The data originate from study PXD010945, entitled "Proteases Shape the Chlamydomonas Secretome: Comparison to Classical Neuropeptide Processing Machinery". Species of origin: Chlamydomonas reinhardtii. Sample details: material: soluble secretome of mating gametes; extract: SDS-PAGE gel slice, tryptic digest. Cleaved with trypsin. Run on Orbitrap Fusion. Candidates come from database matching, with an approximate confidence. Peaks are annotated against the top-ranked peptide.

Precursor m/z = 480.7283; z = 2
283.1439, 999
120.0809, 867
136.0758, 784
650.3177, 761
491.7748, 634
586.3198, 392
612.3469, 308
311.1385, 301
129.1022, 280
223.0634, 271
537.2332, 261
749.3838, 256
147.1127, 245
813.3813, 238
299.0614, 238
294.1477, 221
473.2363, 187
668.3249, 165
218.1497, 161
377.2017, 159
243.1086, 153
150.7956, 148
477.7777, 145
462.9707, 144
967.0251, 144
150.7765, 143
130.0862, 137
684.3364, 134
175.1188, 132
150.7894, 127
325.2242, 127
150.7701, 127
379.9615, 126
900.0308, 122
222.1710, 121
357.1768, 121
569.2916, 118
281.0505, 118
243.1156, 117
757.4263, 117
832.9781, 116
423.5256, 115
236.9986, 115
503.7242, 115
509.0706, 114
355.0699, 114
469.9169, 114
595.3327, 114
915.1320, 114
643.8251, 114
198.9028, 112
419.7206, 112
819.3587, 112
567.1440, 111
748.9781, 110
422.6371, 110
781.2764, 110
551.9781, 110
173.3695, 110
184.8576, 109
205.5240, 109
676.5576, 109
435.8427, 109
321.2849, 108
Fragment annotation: 147.1127 (y1 +K) | 294.1477 (y2 +M(ox)) | 537.2332 (y4 +NE) | 650.3177 (y5 +I) | 813.3813 (y6 +Y) | 311.1385 (b2 +FY) | 129.1022 (y1-H2O) | 130.0862 (y1-NH3) | 473.2363 (y4-CH4SO) | 586.3198 (y5-CH4SO) | 749.3838 (y6-CH4SO) | 283.1439 (a2) | 357.1768 (internal-INE) | 120.0809 (imm. F) | 136.0758 (imm. Y)
Best candidate: FYINEM(ox)K
Certainty: 0.99
Modified residues: oxidation on M6
Theoretical neutral mass: 959.4423 Da
Share of listed intensity explained: 46%
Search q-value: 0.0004
Species: Chlamydomonas reinhardtii